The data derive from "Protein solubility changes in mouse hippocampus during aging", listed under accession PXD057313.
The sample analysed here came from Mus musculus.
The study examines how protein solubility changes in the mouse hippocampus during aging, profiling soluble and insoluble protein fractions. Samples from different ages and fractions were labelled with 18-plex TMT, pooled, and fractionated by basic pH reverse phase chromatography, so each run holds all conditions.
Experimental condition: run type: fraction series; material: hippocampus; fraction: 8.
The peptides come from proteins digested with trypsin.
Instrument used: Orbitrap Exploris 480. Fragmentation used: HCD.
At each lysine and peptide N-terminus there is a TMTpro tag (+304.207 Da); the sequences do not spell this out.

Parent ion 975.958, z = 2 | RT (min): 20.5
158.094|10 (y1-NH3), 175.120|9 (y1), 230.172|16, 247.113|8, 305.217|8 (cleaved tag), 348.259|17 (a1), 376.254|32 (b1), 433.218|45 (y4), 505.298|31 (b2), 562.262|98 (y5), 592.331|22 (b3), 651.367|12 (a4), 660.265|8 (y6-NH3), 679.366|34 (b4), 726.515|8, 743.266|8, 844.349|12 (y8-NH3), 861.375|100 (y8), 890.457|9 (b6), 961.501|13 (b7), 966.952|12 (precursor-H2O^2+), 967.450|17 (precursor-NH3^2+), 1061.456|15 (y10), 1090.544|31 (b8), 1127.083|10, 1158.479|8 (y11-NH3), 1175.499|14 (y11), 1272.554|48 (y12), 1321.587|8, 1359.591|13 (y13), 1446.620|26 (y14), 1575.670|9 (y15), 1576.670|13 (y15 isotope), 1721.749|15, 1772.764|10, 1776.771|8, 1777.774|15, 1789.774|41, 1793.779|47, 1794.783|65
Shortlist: {"AESSPNAEPSDEGNSR": 0.99}
Modified residues: only the fixed ones | Monoisotopic mass: 1949.8887 Da | Matched intensity: 72% | Bond coverage: 11 of 15 | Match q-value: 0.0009 | From protein: SPARC-like protein 1 (Sparcl1, P70663) | Location: 397-412 | Taxon: Mus musculus | Observed mass: 1949.901 Da | Order not shown by the fragments: P9-D11, G13-S15